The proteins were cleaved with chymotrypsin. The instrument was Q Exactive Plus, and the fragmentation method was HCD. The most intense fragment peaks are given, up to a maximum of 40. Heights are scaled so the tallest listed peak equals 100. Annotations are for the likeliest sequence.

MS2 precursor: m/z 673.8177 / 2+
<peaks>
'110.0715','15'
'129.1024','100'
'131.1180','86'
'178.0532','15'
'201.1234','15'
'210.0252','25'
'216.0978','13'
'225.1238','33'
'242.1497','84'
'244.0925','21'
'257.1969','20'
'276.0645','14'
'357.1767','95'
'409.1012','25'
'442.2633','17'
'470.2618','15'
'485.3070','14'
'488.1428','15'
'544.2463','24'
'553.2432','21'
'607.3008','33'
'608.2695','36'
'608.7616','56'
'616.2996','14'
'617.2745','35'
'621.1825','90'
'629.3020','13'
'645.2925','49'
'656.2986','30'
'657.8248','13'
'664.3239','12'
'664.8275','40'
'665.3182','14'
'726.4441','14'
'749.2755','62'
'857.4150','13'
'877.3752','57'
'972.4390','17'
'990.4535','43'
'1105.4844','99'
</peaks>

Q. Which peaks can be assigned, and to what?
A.
y9: 1105.4844
b3: 357.1767
y5: 621.1825
b2: 242.1497
y6: 749.2755
y7: 877.3752
y10-NH3++: 608.7616
y8: 990.4535
y10-H2O++: 608.2695
y10++: 617.2745
b10++: 607.3008
b2-NH3: 225.1238
y3: 409.1012
y9-H2O++: 544.2463
int QD: 244.0925
y9++: 553.2432
int KK: 257.1969
a4: 442.2633
y8-H2O: 972.4390
b4: 470.2618
int PDC(cam)D: 488.1428
b6: 726.4441
int DC(cam): 276.0645
int DIKK: 485.3070
int QD-CO: 216.0978

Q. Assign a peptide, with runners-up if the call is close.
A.
1) LQDIKKPDC(cam)DD (confidence 99%)

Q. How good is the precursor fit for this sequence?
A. The deviation from the calculated m/z of 673.8165 is +1.8 ppm.

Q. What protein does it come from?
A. Ferritin heavy chain (FTH1, P02794), residues 83 to 93.